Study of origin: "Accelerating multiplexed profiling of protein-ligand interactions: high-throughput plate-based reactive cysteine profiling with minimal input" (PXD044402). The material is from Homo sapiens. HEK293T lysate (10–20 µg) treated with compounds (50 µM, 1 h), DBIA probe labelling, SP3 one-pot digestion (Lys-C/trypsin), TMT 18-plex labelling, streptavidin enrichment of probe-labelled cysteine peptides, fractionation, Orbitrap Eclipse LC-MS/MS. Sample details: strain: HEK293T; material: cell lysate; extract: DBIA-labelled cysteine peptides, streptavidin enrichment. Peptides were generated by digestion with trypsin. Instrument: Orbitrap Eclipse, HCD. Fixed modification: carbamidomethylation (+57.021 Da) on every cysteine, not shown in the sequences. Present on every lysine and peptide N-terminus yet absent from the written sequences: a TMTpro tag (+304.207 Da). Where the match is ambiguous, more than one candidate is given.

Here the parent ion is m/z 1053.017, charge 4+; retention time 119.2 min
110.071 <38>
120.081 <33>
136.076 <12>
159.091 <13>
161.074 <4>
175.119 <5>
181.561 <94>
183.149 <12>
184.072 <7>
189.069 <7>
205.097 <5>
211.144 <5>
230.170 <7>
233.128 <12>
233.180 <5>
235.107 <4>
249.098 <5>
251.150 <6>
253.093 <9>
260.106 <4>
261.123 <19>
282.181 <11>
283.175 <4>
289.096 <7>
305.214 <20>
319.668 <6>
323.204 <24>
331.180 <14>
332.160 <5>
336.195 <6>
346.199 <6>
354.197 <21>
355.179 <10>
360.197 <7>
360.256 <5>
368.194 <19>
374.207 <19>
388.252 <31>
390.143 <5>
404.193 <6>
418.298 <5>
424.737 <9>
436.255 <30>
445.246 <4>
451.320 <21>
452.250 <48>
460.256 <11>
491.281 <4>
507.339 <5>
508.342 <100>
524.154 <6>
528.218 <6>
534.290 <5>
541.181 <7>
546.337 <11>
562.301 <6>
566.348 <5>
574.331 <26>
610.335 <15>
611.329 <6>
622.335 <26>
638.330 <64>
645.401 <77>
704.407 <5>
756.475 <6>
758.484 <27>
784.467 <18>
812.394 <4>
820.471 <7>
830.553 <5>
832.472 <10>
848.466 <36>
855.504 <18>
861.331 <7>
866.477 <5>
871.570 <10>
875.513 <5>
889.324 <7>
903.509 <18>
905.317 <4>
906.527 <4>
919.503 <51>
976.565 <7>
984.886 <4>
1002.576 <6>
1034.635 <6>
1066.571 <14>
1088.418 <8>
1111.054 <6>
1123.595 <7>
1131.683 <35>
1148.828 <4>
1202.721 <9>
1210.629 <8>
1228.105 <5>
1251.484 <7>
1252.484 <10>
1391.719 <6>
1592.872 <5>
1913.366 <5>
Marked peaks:
m/z 508.342: y(2)
m/z 645.401: y(3)
m/z 638.330: b(2)
m/z 919.503: b(5)
m/z 452.250: b(1)
m/z 110.071: H immonium
m/z 848.466: b(4)
m/z 1131.683: y(7)
m/z 120.081: F immonium
m/z 758.484: y(4)
m/z 574.331: b(2)-CH4SO
m/z 323.204: y(3)++
m/z 451.320: y(1)
m/z 305.214: whole tag
m/z 374.207: int. PYL
m/z 261.123: int. PY
m/z 855.504: b(5)-CH4SO
m/z 784.467: b(4)-CH4SO
m/z 610.335: a(2)
m/z 1066.571: b(6)
m/z 159.091: W immonium
m/z 136.076: Y immonium
m/z 233.128: int. PY-CO
m/z 183.149: int. PL-CO
m/z 282.181: int. PLA
m/z 871.570: y(5)
m/z 253.093: int. HD
m/z 1202.721: y(8)
m/z 1210.629: b(8)
m/z 1123.595: b(7)
m/z 289.096: int. CQ
m/z 541.181: int. CQHD
m/z 189.069: int. GM
m/z 820.471: a(4)
m/z 1391.719: b(11)-CH4SO
m/z 1034.635: y(6)
m/z 1002.576: b(6)-CH4SO
m/z 528.218: int. QHDF
m/z 251.150: int. LH
m/z 211.144: int. PL
m/z 566.348: y(7)++
m/z 205.097: int. FG
m/z 1592.872: y(11)
m/z 332.160: int. APY
m/z 445.246: int. APYL
m/z 161.074: int. GM-CO
m/z 235.107: int. AY
m/z 260.106: int. GMA
Match: M[Oxidation]WPLAFGSGMGLGMAYSNCQHDFQAPYLLHGK (98%)
Elemental formula: C178[13C]14H284N44[15N]4O50S4
Intensity explained: 63%
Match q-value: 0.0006
Source protein: MICOS complex subunit MIC10 (MICOS10, Q5TGZ0)
Protein positions: 40-71
Stretches of unproven order: P3-L4, G9-H21, D22-Q24